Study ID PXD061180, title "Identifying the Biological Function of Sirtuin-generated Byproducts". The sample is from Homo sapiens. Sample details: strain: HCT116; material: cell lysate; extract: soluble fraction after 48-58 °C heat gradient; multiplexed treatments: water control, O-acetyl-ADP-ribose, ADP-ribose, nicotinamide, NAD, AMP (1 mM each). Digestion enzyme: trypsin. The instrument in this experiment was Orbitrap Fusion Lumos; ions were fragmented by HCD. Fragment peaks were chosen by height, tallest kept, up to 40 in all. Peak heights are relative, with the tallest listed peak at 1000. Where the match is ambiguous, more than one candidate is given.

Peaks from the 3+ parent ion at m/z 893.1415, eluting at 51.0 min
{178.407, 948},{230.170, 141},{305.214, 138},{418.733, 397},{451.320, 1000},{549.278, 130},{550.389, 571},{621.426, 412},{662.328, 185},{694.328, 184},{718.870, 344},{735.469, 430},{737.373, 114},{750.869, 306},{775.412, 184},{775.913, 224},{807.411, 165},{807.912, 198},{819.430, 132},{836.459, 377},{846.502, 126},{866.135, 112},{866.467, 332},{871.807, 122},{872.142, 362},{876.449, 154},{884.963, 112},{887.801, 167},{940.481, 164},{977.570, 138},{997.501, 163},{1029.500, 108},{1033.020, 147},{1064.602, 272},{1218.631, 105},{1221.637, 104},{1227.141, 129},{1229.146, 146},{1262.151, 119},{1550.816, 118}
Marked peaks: 451.320 y1; 550.389 y2; 735.469 y4; 621.426 y3; 418.733 b4(2+); 836.459 b4; 872.142 p-CH4SO(3+) M+1; 750.869 b9(2+); 1064.602 y7; 807.912 b10(2+) M+1; 694.328 b8(2+); 807.411 b10(2+); 977.570 y6; 305.214 tag ion; 819.430 b4-NH3; 846.502 y5-NH3; 871.807 p-CH4SO(3+)
Possible sequences:
  (tmtpro)-YRPDM(ox)PC(cam)FLLSNQNAVK(tmtpro) 99%
Chemical formula: C106[13C]14H191N27[15N]4O33S2
Share of listed intensity explained: 55%
Backbone bonds with an ion: 9 of 16
Source protein: Disks large-associated protein 5 (DLGAP5, Q15398)
Taxon: Homo sapiens
Observed mass: 2676.403 Da
Residues the ladder does not order: Y1-D4, M5-F8, N12-Q13